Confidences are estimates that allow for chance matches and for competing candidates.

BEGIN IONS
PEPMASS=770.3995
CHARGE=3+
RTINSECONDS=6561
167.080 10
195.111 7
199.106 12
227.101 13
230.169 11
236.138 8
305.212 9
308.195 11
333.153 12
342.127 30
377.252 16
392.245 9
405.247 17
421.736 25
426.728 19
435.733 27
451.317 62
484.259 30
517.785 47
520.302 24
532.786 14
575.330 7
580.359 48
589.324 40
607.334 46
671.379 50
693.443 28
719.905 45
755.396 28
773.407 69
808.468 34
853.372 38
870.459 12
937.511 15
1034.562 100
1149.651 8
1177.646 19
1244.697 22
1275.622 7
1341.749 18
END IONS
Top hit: (tmtpro)-SQS(ph)PSPPPLPEDLEK(tmtpro) [0.90]; else (tmtpro)-SQSPS(ph)PPPLPEDLEK(tmtpro) [0.10]
The peaks do not settle the modification site.
PTMs: a TMTpro tag on the N-terminus, phosphorylation on S3 and a TMTpro tag on K15
Molecular formula: C87[13C]14H164N19[15N]4O35P
Calculated mass: 2308.1849 Da
Bonds covered: 11 of 14
Precursor neutral mass: 2308.177 Da
Residues whose order the peaks leave open: S3-S5, P8-L9
Peak identities for the first candidate: y6 = 1034.562 | b5-H3PO4 = 773.407 | y1 = 451.317 | y9++ = 671.379 | y2 = 580.359 | y6++ = 517.785 | y10++ = 719.905 | b3-H3PO4 = 589.324 | b5-H2O = 853.372 | y4 = 808.468 | internal-PED = 342.127 | y3 = 693.443 | b2 = 520.302 | y8 = 1244.697 | b9-H3PO4 = 1177.646 | y9 = 1341.749 | internal-PPPL = 405.247 | y5 = 937.511 | internal-PE = 227.101 | b6-H3PO4 = 870.459 | internal-PE-CO = 199.106 | internal-PPL = 308.195 | tag ion = 305.212 | b1 = 392.245 | b9 = 1275.622 | internal-PP = 195.111

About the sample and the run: Phosphoproteomics runs (pSer/pThr/pTyr) of TMT-labelled multiplexed samples, acquired in several TMT batches, each fractionated before LC-MS. Sample details: fraction: 5. The proteins were cleaved with trypsin. These are HCD spectra.